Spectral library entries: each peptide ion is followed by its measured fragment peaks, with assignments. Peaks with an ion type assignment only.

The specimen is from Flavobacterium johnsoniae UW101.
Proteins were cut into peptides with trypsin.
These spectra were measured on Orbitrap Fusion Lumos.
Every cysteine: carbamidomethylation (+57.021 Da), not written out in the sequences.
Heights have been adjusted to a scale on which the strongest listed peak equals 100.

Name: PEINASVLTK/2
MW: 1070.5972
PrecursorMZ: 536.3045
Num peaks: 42
129.101 12 y1-18
130.085 8 y1-17
147.112 18 y1
186.086 6 internal-NA
197.128 3 internal-LT-18
199.107 76 a2
215.138 7 internal-LT
227.102 100 b2
228.133 4 internal-IN
230.149 8 y2-18
240.133 4 internal-ASV-18
248.160 30 y2
255.108 8 internal-NAS-18
258.144 2 internal-ASV
273.118 3 internal-NAS
299.170 5 internal-INA
340.185 14 b3
343.233 5 y3-18
361.243 25 y3
371.227 2 internal-ASVL
372.186 7 internal-NASV
386.202 3 internal-INAS
428.212 3 internal-EINA
454.228 7 b4
460.311 9 y4
497.270 3 a5
525.265 8 b5
527.299 2 precursor-18(2+)
527.797 3 precursor-18(2+)+i
547.343 15 y5
594.286 7 b6-18
612.296 6 b6
618.380 16 y6
693.354 10 b7-18
711.366 6 b7
714.411 3 y7-18
715.398 4 y7-17
732.422 40 y7
827.495 3 y8-18
845.505 56 y8
956.537 6 y9-18
974.547 33 y9
Confidence: firm, 99%

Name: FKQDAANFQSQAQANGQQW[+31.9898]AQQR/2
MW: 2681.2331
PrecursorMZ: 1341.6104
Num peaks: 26
175.118 30 y1
244.091 14 internal-QD
276.169 24 b2
286.150 13 y2-17
303.177 19 y2
315.130 22 internal-QDA
404.226 13 b3
431.235 38 y3
502.271 100 y4
519.254 14 b4
661.334 18 b6
720.336 25 y5
775.371 15 b7
848.397 33 y6
1033.472 58 y8
1130.493 13 y9-17
1147.516 40 y9
1218.554 50 y10
1329.588 13 y11-17
1333.112 12 precursor-17(2+)
1346.607 31 y11
1417.643 37 y12
1418.645 38 y12+i
1545.702 18 y13
1632.731 49 y14
1760.793 18 y15
Confidence: good, 90%